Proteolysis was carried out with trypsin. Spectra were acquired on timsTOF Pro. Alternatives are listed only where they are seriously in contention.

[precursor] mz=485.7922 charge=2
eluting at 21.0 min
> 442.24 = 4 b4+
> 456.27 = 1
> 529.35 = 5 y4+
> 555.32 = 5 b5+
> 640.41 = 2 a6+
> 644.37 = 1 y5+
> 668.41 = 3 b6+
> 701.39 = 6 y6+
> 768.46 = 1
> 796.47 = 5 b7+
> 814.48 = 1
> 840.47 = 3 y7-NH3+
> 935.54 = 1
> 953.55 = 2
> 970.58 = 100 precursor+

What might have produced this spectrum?
IRGDILQR
How sure: 0.99

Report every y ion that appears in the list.
y4, y5 and y6.

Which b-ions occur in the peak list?
b4, b5, b6 and b7.